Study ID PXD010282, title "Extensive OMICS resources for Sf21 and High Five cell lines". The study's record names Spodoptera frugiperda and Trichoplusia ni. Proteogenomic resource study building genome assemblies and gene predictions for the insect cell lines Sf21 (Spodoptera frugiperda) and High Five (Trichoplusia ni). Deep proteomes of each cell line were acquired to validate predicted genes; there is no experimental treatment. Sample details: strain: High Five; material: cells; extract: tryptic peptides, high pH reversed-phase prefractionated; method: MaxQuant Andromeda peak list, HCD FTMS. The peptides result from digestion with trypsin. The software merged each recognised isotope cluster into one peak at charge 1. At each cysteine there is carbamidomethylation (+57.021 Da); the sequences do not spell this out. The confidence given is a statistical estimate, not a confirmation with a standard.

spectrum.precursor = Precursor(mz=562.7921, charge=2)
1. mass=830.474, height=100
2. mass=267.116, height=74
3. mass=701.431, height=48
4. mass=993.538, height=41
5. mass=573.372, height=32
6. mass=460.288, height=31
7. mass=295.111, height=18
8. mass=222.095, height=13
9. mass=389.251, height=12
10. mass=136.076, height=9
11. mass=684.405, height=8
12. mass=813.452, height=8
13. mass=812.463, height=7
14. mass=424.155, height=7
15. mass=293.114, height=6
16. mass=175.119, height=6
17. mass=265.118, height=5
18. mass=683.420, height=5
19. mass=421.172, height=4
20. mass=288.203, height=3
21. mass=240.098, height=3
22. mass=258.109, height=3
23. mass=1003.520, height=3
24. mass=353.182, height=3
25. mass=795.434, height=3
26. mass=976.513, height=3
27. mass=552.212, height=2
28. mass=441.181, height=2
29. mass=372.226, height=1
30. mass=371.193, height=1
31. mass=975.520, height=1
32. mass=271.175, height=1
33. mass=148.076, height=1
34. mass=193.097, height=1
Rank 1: MYEQLATLR
Assignment confidence: 99%
Modifications: none; Calculated mass: 1123.5696 Da; Precursor error: +0.1 ppm; Intensity explained: 95%; Cleavages seen: 8 of 8; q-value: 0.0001; From protein: Pyruvate dehydrogenase E1 component subunit alpha (LOC113499844, A0A7E5W6S4); Protein positions: 68-76; Protein's organism: Trichoplusia ni; Measured neutral mass: 1123.570 Da; Order taken from the database: none
Assignments:
immonium Y	136.08
y1	175.12
int(EQ-H2O)	240.10
int(EQ)	258.11
int(YE-CO)	265.12
a2	267.12
y2-NH3	271.18
y2	288.20
int(YE)	293.11
b2	295.11
int(EQL-H2O)	353.18
int(EQL)	371.19
y3-NH3	372.23
y3	389.25
int(YEQ)	421.17
b3	424.16
y4	460.29
b4	552.21
y5	573.37
y6-H2O	683.42
y6-NH3	684.41
y6	701.43
y7-H2O	812.46
y7-NH3	813.45
y7	830.47
y8-H2O	975.52
y8-NH3	976.51
y8	993.54